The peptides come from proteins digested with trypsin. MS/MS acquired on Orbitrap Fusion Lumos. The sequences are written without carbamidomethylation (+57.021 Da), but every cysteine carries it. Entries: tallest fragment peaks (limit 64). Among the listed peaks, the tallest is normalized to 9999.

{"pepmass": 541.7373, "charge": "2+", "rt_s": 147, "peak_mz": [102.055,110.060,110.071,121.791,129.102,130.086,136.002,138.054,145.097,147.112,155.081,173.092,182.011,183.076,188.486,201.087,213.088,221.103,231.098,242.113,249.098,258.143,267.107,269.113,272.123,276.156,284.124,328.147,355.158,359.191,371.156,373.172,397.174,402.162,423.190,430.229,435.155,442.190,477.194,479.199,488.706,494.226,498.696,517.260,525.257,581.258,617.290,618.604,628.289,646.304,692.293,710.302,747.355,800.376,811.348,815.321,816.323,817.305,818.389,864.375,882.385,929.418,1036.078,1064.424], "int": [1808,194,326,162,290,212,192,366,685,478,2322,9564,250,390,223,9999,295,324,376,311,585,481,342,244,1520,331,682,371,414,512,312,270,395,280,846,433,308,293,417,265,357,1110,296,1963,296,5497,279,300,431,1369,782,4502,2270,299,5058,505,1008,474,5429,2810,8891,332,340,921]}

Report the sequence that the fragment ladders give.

Precursor (2+) at m/z 541.7373: neutral mass 1081.460 Da.

y series, C-terminal residue first, counted from water plus a proton (19.018):
y1 147.112: +128.094 = K
y2 276.156: +129.044 = E
y3 423.190: +147.034 = M(+15.99)
y4 494.226: +71.036 = A
y5 581.258: +87.032 = S
y6 710.302: +129.044 = E
y7 811.348: +101.046 = T
y8 882.385: +71.037 = A
From the last y ion to the whole peptide (MH+): 200.08 = possibly A + E (order not shown)

b ladder from the N-terminus, baseline proton = 1.007:
b2 201.087: +200.080 = possibly A + E (order not shown)
b3 272.123: +71.036 = A
b4 373.172: +101.049 = T

Together the steps give [gap 200.080]ATESAM(+15.99)EK, with each open stretch written as its mass.

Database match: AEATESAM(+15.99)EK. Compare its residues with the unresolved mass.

AE weighs 200.080, for the gap of 200.080.
Its calculated mass is 1081.460 Da, and the precursor gives 1081.460.

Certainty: almost certain, 99%
Explained peaks: 147.112 [y1], 276.156 [y2], 423.190 [y3], 494.226 [y4], 581.258 [y5], 710.302 [y6], 811.348 [y7], 882.385 [y8], 201.087 [b2], 272.123 [b3], 373.172 [b4], 129.102 [y1-H2O], 130.086 [y1-NH3], 258.143 [y2-H2O], 359.191 [y3-CH4SO], 430.229 [y4-CH4SO], 477.194 [y4-NH3], 517.260 [y5-CH4SO], 646.304 [y6-CH4SO], 692.293 [y6-H2O], 747.355 [y7-CH4SO], 397.174 [y7-H2O 2+], 818.389 [y8-CH4SO], 864.375 [y8-H2O], 183.076 [b2-H2O], 355.158 [b4-H2O], 173.092 [a2], 213.088 [internal-TE-H2O], 231.098 [internal-TE], 435.155 [internal-ESAM(+15.99)], 102.055 [imm E]